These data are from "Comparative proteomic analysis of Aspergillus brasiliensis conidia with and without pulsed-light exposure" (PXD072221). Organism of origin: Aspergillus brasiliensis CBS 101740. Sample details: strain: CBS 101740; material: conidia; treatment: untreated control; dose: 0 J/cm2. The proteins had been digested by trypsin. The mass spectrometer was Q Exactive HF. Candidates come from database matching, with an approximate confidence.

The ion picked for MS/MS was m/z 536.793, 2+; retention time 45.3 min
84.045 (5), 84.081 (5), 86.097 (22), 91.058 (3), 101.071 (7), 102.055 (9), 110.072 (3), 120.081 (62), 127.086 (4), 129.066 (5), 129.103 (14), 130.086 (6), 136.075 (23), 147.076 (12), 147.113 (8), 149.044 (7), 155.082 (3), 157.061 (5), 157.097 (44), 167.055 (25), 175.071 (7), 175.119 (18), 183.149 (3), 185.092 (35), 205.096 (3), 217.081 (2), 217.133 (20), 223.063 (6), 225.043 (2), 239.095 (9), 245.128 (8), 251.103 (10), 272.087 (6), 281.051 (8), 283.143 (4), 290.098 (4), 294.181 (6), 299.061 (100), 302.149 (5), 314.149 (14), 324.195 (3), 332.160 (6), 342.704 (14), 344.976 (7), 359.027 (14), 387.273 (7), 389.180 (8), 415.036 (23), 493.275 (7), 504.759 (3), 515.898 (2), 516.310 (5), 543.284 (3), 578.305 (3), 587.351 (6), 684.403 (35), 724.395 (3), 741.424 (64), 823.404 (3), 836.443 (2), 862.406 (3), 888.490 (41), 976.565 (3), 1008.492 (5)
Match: SPFGPAEVIR
Probability: 99%
Chemical formula: C49H77N13O14 | Calculated monoisotopic mass: 1071.5713 Da | Explained intensity: 56% | Bond coverage: 8 of 9 | Source protein: FAD/NAD(P)-binding domain-containing protein (ASPBRDRAFT_136090, A0A1L9U6X5) | Species: Aspergillus brasiliensis | Precursor neutral mass: 1071.571 Da | Residues whose order the peaks leave open: V8-I9
Peak identities:
E-H2O immonium	84.05
L/I immonium	86.10
E immonium	102.06
F immonium	120.08
int(GP-CO)	127.09
int(GP)	155.08
a2	157.10
y1	175.12
b2	185.09
int(FG)	205.10
int(PF-CO)	217.13
int(PF)	245.13
y5 2+	294.18
int(PFG)	302.15
b3-H2O	314.15
b3	332.16
y6 2+	342.70
y3	387.27
b4	389.18
y9 2+	493.28
y4	516.31
y5	587.35
y6	684.40
y7-NH3	724.40
y7	741.42
y8	888.49